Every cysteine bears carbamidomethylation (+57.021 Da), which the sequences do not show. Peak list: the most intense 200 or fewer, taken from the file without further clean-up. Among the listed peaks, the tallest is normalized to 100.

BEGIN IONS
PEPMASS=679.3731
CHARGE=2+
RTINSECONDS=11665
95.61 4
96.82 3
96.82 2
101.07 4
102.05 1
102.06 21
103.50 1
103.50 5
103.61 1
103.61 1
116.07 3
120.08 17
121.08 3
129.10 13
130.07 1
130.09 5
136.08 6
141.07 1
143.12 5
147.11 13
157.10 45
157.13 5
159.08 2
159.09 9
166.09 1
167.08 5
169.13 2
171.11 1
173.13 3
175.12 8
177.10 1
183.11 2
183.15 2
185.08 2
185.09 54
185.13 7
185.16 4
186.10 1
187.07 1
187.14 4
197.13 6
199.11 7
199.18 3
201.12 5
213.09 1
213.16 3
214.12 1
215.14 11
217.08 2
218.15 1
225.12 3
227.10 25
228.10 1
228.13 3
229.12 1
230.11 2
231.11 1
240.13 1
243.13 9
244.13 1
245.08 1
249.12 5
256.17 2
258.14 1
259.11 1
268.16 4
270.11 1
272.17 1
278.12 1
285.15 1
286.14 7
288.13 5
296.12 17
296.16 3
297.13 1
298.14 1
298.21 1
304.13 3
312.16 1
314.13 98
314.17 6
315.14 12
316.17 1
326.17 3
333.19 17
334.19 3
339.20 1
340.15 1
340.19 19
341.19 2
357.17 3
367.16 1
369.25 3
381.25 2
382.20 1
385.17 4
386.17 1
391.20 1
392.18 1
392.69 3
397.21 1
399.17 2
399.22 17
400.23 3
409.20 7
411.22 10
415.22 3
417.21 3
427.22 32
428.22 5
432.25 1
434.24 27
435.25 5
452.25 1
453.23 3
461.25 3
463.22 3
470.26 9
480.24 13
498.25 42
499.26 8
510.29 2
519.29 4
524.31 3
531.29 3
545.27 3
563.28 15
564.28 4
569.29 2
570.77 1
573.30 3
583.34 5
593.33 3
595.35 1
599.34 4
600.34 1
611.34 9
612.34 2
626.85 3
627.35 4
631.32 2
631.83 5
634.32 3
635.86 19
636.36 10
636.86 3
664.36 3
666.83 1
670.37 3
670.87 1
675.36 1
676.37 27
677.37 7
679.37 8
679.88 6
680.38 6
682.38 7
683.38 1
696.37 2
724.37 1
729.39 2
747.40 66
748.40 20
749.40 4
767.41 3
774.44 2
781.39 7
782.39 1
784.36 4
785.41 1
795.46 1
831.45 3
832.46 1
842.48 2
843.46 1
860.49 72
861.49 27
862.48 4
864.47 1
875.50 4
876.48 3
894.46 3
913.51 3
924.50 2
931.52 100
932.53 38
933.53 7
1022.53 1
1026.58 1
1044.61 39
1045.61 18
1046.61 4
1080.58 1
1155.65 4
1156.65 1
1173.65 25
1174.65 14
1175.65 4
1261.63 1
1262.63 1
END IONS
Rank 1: SPELAIALETWK, secure
Monoisotopic mass: 1356.7289 Da
Mass error: +2.0 ppm
Backbone bonds with an ion: 11 of 11
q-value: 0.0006
Precursor neutral mass: 1356.732 Da
Residues whose order the peaks leave open: none
Peaks accounted for: 102.06 [immonium E]; 129.10 [y1-H2O]; 130.09 [y1-NH3]; 147.11 [y1]; 157.10 [a2]; 157.13 [int. LA-CO]; 159.09 [immonium W]; 167.08 [b2-H2O]; 185.09 [b2]; 185.13 [int. LA]; 186.10 [b2 M+1]; 199.11 [int. PE-CO]; 215.14 [int. EL-CO]; 225.12 [int. EL-H2O]; 227.10 [int. PE]; 228.10 [int. PE M+1]; 243.13 [int. EL]; 256.17 [int. AIA]; 286.14 [a3]; 288.13 [int. TW]; 296.12 [b3-H2O]; 296.16 [int. ELA-H2O]; 297.13 [b3-H2O M+1]; 298.21 [int. LAI]; 314.13 [b3]; 314.17 [int. ELA]; 315.14 [b3 M+1]; 316.17 [y2-NH3]; 333.19 [y2]; 334.19 [y2 M+1]; 340.19 [int. PEL]; 341.19 [int. PEL M+1]; 369.25 [int. LAIA]; 399.22 [a4]; 400.23 [a4 M+1]; 409.20 [b4-H2O]; 411.22 [int. PELA]; 415.22 [int. ALET]; 417.21 [y3-NH3]; 427.22 [b4]; 428.22 [b4 M+1]; 434.24 [y3]; 470.26 [a5]; 480.24 [b5-H2O]; 498.25 [b5]; 499.26 [b5 M+1]; 524.31 [int. PELAI]; 545.27 [y4-H2O]; 563.28 [y4]; 564.28 [y4 M+1]; 583.34 [a6]; 593.33 [b6-H2O]; 595.35 [int. PELAIA]; 611.34 [b6]; 626.85 [y11-H2O²⁺]; 627.35 [y11-NH3²⁺]; 635.86 [y11²⁺]; 636.36 [y11²⁺ M+1]; 636.86 [y11²⁺ M+2]; 670.37 [p-H2O²⁺]; 670.87 [p-H2O²⁺ M+1]; 676.37 [y5]; 677.37 [y5 M+1]; 679.37 [p²⁺]; 682.38 [b7]; 683.38 [b7 M+1]; 729.39 [y6-H2O]; 747.40 [y6]; 748.40 [y6 M+1]; 749.40 [y6 M+2]; 795.46 [b8]; 842.48 [y7-H2O]; 843.46 [y7-NH3]; 860.49 [y7]; 861.49 [y7 M+1]; 913.51 [y8-H2O]; 924.50 [b9]; 931.52 [y8]; 932.53 [y8 M+1]; 933.53 [y8 M+2]; 1044.61 [y9]; 1045.61 [y9 M+1]; 1046.61 [y9 M+2]; 1155.65 [y10-H2O]; 1156.65 [y10-H2O M+1]; 1173.65 [y10]; 1174.65 [y10 M+1]; 1175.65 [y10 M+2]

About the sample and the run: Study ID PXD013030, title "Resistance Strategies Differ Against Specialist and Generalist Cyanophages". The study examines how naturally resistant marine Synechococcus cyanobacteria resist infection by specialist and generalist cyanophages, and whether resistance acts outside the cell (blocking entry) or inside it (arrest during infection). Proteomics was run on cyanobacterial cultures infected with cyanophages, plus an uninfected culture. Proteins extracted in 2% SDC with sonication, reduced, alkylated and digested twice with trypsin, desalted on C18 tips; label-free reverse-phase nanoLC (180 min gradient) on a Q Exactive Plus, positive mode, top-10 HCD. The sample: organism: Synechococcus; treatment: uninfected. Digest: trypsin. Fragmentation | HCD.